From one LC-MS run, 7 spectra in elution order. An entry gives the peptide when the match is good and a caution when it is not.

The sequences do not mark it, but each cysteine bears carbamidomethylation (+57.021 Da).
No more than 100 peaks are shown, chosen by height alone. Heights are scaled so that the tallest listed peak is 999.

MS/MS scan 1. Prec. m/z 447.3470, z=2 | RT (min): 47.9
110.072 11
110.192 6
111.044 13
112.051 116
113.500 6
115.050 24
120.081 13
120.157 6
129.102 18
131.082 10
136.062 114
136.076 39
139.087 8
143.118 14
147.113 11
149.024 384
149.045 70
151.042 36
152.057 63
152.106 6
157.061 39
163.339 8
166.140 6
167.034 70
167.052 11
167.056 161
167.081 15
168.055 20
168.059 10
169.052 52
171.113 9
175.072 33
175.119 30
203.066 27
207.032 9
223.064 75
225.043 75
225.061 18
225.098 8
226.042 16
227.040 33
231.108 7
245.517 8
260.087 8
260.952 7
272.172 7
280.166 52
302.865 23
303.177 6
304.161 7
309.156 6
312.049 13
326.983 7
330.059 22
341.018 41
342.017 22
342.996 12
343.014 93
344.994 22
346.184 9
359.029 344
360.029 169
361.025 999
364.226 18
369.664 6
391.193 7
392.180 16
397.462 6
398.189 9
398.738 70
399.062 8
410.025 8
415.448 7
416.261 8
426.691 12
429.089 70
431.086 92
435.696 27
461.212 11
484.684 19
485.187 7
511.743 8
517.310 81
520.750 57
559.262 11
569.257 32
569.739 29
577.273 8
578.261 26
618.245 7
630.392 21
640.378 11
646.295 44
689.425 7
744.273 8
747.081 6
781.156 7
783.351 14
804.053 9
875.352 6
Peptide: none found

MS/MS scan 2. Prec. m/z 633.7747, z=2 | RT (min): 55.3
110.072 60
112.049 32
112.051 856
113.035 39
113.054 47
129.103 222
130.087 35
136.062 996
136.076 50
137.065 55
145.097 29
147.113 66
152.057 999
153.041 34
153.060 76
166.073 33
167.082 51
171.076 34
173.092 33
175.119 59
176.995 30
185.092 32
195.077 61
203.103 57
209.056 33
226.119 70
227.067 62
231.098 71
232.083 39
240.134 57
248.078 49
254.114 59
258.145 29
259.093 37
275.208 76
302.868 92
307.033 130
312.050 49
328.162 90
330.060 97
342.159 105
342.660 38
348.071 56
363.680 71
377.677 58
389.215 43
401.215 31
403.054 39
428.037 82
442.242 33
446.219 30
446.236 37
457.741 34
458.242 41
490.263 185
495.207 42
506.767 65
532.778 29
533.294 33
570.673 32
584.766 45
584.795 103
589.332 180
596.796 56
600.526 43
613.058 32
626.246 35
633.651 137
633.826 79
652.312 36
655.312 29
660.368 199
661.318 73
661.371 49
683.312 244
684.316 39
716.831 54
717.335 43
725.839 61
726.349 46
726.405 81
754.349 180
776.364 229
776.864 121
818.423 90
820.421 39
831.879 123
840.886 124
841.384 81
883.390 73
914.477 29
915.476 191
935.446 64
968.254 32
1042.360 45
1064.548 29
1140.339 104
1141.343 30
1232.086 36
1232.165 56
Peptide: unidentified

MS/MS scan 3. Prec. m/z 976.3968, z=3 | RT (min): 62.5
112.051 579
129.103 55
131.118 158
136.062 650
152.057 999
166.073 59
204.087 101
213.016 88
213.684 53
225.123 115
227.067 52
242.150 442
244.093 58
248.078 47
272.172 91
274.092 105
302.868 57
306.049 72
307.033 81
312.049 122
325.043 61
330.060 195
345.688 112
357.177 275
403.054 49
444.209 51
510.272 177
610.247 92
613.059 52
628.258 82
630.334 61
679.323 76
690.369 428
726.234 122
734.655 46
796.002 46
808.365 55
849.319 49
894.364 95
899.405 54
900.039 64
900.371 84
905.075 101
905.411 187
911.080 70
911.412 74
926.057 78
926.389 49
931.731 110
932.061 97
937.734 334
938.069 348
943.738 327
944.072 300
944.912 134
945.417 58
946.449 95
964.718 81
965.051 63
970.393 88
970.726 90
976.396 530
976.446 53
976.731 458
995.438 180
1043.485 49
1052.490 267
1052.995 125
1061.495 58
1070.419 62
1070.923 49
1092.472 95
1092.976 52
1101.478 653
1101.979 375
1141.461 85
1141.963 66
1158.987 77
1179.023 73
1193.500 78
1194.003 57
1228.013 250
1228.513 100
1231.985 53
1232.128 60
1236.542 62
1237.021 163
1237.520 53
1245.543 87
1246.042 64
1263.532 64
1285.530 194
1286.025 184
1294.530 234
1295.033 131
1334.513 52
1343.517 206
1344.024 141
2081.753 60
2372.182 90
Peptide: LQDSS(+79.97)DPDTGSEEEGSSRLS(+79.97)PPHSPR
ID confidence: more likely than not, 65%
Alternatives: LQDSS(+79.97)DPDTGSEEEGS(+79.97)SRLSPPHSPR [less likely, 15%]; LQDSS(+79.97)DPDTGSEEEGSS(+79.97)RLSPPHSPR [less likely, 15%]
Peaks accounted for under the best match: 272.172 y2 | 690.369 y6 | 345.688 y6++ | 679.323 y12++ | 808.365 y14++ | 944.912 y17++ | 995.438 y18++ | 1101.478 y20++ | 1158.987 y21++ | 1343.517 y24++ | 242.150 b2 | 357.177 b3 | 444.209 b4 | 726.234 b6 | 630.334 y12-H3PO4++ | 946.449 y18-H3PO4++ | 1052.490 y20-H3PO4++ | 1092.472 y20-H2O++ | 1193.500 y22-H3PO4++ | 1237.021 y23-H3PO4++ | 1294.530 y24-H3PO4++ | 1334.513 y24-H2O++ | 225.123 b2-NH3 | 628.258 b6-H3PO4 | 1070.419 b20-H3PO4++ | 943.738 p-H3PO4+++ | 970.393 p-H2O+++ | 976.396 p+++ | 944.072 p-H3PO4+++ isotope | 945.417 y17++ isotope | 970.726 p-H2O+++ isotope | 976.731 p+++ isotope | 1052.995 y20-H3PO4++ isotope | 1070.923 b20-H3PO4++ isotope | 1092.976 y20-H2O++ isotope | 1101.979 y20++ isotope | 1194.003 y22-H3PO4++ isotope | 1237.520 y23-H3PO4++ isotope | 1295.033 y24-H3PO4++ isotope | 1344.024 y24++ isotope

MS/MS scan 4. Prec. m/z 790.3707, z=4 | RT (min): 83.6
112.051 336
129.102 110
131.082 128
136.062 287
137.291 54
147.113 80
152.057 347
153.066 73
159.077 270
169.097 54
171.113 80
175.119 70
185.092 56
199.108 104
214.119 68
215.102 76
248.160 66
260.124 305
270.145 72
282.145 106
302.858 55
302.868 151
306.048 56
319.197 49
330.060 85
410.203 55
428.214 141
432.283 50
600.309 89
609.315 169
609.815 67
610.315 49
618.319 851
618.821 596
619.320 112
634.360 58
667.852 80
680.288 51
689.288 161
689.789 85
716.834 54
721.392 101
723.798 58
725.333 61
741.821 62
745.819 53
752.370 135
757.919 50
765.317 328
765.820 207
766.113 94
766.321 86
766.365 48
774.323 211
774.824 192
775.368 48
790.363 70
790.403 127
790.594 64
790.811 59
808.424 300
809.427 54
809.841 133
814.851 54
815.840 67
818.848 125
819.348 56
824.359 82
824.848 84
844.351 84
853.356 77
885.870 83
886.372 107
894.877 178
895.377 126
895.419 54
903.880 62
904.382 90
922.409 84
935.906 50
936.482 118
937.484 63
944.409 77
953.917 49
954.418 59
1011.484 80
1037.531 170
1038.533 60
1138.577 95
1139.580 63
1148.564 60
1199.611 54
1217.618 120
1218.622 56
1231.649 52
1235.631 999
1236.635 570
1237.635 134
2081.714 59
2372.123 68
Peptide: SATPATDGRAT(+79.97)PATEESTVPTTQSSAMLATK
ID confidence: highly likely, 90%
Alternatives: SATPATDGRATPAT(+79.97)EESTVPTTQSSAMLATK [less likely, 5%]; SATPAT(+79.97)DGRATPATEESTVPTTQSSAMLATK [less likely, 5%]
Share of listed intensity explained: 56%
Peaks accounted for under the best match: 147.113 y1 | 248.160 y2 | 319.197 y3 | 432.283 y4 | 634.360 y6 | 721.392 y7 | 808.424 y8 | 936.482 y9 | 1037.531 y10 | 1138.577 y11 | 1235.631 y12 | 618.319 y12++ | 667.852 y13++ | 159.077 b2 | 260.124 b3 | 428.214 b5 | 818.848 b16++ | 129.102 y1-H2O | 1217.618 y12-H2O | 609.315 y12-H2O++ | 410.203 b5-H2O | 1011.484 b11-H3PO4 | 745.819 b15-NH3++ | 809.841 b16-H2O++ | 853.356 b17-H2O++ | 903.880 b18-H2O++ | 904.382 b18-NH3++ | 953.917 b19-NH3++ | 131.082 a2 | 169.097 int(PA) | 171.113 int(TP-CO) | 199.108 int(TP) | 270.145 int(ATP) | 609.815 y12-H2O++ isotope | 610.315 y12-H2O++ 2nd isotope | 618.821 y12++ isotope | 619.320 y12++ 2nd isotope | 809.427 y8 isotope | 819.348 b16++ isotope | 937.484 y9 isotope | 954.418 b19-NH3++ isotope | 1038.533 y10 isotope | 1139.580 y11 isotope | 1218.622 y12-H2O isotope | 1236.635 y12 isotope | 1237.635 y12 2nd isotope

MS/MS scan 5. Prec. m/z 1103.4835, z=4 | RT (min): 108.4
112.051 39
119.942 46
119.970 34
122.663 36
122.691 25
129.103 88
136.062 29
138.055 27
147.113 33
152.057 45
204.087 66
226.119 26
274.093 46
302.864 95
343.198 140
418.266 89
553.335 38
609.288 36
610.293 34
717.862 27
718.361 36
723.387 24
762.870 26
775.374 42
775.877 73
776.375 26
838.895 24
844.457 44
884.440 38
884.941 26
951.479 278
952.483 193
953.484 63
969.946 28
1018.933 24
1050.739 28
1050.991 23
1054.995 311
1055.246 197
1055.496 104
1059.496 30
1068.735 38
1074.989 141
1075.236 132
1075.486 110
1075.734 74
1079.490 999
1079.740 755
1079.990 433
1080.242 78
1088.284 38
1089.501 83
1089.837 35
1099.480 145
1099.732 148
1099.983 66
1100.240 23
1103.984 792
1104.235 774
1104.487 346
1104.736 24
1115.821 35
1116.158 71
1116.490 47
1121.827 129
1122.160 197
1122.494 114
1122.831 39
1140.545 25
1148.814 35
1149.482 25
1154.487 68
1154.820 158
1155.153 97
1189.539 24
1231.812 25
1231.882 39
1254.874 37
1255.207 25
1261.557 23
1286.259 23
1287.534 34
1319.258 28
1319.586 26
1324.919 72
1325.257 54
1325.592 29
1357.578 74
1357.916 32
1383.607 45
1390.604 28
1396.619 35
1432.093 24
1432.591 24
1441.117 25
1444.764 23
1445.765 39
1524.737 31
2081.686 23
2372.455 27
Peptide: KDVPLGPEDPKEEDGS(+79.97)FDYSDEDNKPLQGSQTS(+79.97)LDGTIK
ID confidence: less likely, 25%
Alternatives: KDVPLGPEDPKEEDGSFDYS(+79.97)DEDNKPLQGSQTS(+79.97)LDGTIK [less likely, 15%]; KDVPLGPEDPKEEDGS(+79.97)FDYSDEDNKPLQGS(+79.97)QTSLDGTIK [less likely, 10%]; KDVPLGPEDPKEEDGS(+79.97)FDYSDEDNKPLQGSQT(+79.97)SLDGTIK [less likely, 10%]; something else [about even, 40%]
Peaks accounted for under the best match: 147.113 y1 | 418.266 y4 | 1524.737 y14 | 762.870 y14++ | 343.198 b3 | 553.335 b5 | 951.479 b9 | 717.862 b13++ | 775.374 b14++ | 129.103 y1-H2O | 226.119 b2-H2O | 718.361 b13++ isotope | 775.877 b14++ isotope | 776.375 b14++ 2nd isotope | 952.483 b9 isotope | 953.484 b9 2nd isotope

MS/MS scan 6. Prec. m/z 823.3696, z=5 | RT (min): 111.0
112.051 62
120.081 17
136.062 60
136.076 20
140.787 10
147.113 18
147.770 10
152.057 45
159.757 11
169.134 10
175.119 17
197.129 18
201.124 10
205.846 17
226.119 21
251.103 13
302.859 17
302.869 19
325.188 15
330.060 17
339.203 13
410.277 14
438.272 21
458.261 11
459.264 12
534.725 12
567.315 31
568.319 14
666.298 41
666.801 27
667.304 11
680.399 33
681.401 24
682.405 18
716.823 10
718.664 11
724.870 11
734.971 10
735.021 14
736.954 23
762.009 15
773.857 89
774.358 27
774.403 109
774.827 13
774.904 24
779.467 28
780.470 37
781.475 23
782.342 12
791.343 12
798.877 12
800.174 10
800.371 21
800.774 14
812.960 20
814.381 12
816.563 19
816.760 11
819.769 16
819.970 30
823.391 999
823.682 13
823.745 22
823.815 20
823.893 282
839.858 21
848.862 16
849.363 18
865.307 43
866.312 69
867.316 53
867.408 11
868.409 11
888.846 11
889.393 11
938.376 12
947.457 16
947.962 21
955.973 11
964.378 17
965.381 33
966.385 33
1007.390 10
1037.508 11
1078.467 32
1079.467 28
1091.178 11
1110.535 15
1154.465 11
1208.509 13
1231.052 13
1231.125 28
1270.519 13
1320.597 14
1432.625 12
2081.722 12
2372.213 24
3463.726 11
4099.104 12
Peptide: QSPDHPTVGAGVLHITENGPTEVDYS(+79.97)PSDMQDSSLSHK
ID confidence: about even, 40%
Alternatives: QSPDHPTVGAGVLHITENGPTEVDY(+79.97)SPSDMQDSSLSHK [less likely, 10%]; QS(+79.97)PDHPTVGAGVLHITENGPTEVDYSPSDMQDSSLSHK [less likely, 10%]; something else [about even, 40%]
Peaks accounted for under the best match: 147.113 y1 | 666.298 y12++ | 888.846 y15++ | 938.376 y16++ | 734.971 y19+++ | 955.973 b19++ | 782.342 y14-H3PO4++ | 839.858 y15-H3PO4++ | 889.393 y16-H3PO4++ | 947.457 b19-NH3++ | 1110.535 b22-H2O++ | 819.769 p-H2O^5 | 819.970 p-NH3^5 | 136.076 Y immonium | 666.801 y12++ isotope | 667.304 y12++ 2nd isotope | 947.962 b19-NH3++ isotope

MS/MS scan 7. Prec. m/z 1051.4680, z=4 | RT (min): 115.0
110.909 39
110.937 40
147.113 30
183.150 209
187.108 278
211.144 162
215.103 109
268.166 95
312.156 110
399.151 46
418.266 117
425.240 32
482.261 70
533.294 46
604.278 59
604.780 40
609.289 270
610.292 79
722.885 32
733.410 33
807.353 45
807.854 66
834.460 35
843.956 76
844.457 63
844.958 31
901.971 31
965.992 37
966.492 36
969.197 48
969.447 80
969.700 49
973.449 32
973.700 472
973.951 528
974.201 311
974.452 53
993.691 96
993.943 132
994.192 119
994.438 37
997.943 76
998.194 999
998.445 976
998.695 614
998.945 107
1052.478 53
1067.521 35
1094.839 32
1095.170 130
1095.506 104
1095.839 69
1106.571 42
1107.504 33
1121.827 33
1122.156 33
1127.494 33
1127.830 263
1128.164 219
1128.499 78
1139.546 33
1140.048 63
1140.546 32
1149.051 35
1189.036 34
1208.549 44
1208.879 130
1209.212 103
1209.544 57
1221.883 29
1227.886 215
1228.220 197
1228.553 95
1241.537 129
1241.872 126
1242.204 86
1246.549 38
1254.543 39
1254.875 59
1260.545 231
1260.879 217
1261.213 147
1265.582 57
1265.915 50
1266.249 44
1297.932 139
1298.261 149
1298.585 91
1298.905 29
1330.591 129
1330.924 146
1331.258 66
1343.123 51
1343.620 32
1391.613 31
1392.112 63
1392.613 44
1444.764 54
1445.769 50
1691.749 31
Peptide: DVPLGPEDPKEEDGSFDYS(+79.97)DEDNKPLQGSQTSLDGTIK
ID confidence: almost certain, 98%
Share of listed intensity explained: 14%
Peaks accounted for: 147.113 y1 | 418.266 y4 | 533.294 y5 | 733.410 y7 | 834.460 y8 | 1106.571 y11 | 1444.764 y14 | 722.885 y14++ | 843.956 y16++ | 965.992 y18++ | 1391.613 y25++ | 1127.494 y30+++ | 997.943 y36++++ | 215.103 b2 | 312.156 b3 | 425.240 b4 | 482.261 b5 | 1139.546 y21-H3PO4++ | 187.108 a2 | 844.457 y16++ isotope | 844.958 y16++ 2nd isotope | 966.492 y18++ isotope | 1140.048 y21-H3PO4++ isotope | 1140.546 y21-H3PO4++ 2nd isotope | 1392.112 y25++ isotope | 1392.613 y25++ 2nd isotope | 1445.769 y14 isotope

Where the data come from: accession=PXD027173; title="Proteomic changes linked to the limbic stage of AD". Source organism: Homo sapiens. Conditions of this sample: material: brain tissue, entorhinal cortex; clinical group: Alzheimer's disease (Braak stage III-IV); extract: Fe(III)-IMAC phosphopeptide enrichment. The protease used was trypsin. The spectra come from Q Exactive HF, and fragmentation was by HCD.